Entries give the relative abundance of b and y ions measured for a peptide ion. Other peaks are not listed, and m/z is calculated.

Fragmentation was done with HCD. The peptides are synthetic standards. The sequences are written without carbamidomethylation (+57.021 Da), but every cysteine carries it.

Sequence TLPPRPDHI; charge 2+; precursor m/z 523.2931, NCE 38
132.1019 : 48 y1+
215.1390 : 28 b2+
269.1608 : 58 y2+
416.2272 : 24 y7++
734.3944 : 56 y6+
777.4254 : 16 b7+
831.4471 : 100 y7+

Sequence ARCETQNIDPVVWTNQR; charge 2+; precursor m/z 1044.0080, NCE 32
175.1190 : 4 y1+
228.1455 : 1 b2+
303.1775 : 1 y2+
517.2188 : 3 b4+
518.2681 : 3 y4+
704.3475 : 5 y5+
746.3250 : 1 b6+
803.4158 : 2 y6+
860.3679 : 1 b7+
973.4520 : 2 b8+
999.5370 : 100 y8+
1088.4789 : 91 b9+
1114.5640 : 3 y9+
1284.6001 : 1 b11+
1383.6686 : 3 b12+

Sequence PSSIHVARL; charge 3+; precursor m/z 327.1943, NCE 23
185.0921 : 3 b2+
229.6579 : 2 y4++
261.6372 : 20 b5++
272.1241 : 6 b3+
288.2030 : 2 y2+
298.1874 : 40 y5++
311.1714 : 2 b6++
354.7294 : 12 y6++
359.2401 : 33 y3+
398.2454 : 14 y7++
424.7405 : 1 b8++
441.7614 : 100 y8++
458.3085 : 56 y4+
522.2671 : 8 b5+
595.3674 : 29 y5+
708.4515 : 4 y6+
795.4835 : 1 y7+

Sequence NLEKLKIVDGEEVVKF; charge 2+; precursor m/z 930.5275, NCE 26
166.0863 : 17 y1+
228.1343 : 21 b2+
294.1812 : 44 y2+
598.3559 : 31 b5+
684.8721 : 22 b12++
734.4063 : 24 b13++
783.9405 : 36 b14++
807.4247 : 51 y7+
847.9880 : 100 b15++
1021.5201 : 25 y9+
1053.6302 : 22 b9+

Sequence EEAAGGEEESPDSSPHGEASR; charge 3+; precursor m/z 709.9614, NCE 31
175.1190 : 8 y1+
259.0925 : 55 b2+
262.1510 : 8 y2+
330.1296 : 41 b3+
333.1881 : 13 y3+
377.1855 : 10 y7++
401.1667 : 11 b4+
458.1881 : 4 b5+
462.2307 : 5 y4+
464.2176 : 20 y9++
515.2096 : 8 b6+
519.2521 : 33 y5+
521.7311 : 7 y10++
570.2574 : 100 y11++
613.7734 : 84 y12++
644.2522 : 10 b7+
656.3110 : 9 y6+
678.2947 : 38 y13++
742.8160 : 41 y14++
753.3638 : 55 y7+
807.3373 : 25 y15++
835.8481 : 41 y16++
840.3959 : 12 y8+
864.3588 : 100 y17++
899.8774 : 37 y18++
927.4279 : 21 y9+
935.3959 : 25 y19++
1042.4548 : 7 y10+
1139.5076 : 48 y11+
1226.5397 : 19 y12+
1355.5822 : 9 y13+

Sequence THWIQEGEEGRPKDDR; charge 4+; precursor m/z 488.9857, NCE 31
175.1190 : 21 y1+
239.1139 : 29 b2+
290.1459 : 47 y2+
315.6639 : 3 y5++
333.6715 : 8 b5++
386.8548 : 14 y10+++
398.1928 : 2 b6++
405.1729 : 3 y3+
422.2252 : 29 y7++
425.1932 : 57 b3+
486.7465 : 51 y8++
533.2678 : 6 y4+
538.2772 : 39 b4+
551.2678 : 31 y9++
579.7785 : 100 y10++
630.3206 : 7 y5+
644.2998 : 69 y11++
666.3358 : 18 b5+
708.3291 : 8 y12++

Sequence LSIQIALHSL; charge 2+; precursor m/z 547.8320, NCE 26
132.1019 : 12 y1+
201.1234 : 51 b2+
219.1339 : 19 y2+
356.1928 : 30 y3+
391.2320 : 9 y7++
442.2660 : 42 b4+
447.7740 : 57 y8++
469.2769 : 28 y4+
491.2900 : 17 y9++
540.3140 : 81 y5+
555.3501 : 19 b5+
626.3872 : 11 b6+
653.3981 : 99 y6+
781.4567 : 100 y7+
876.5302 : 12 b8+
894.5407 : 40 y8+
981.5728 : 65 y9+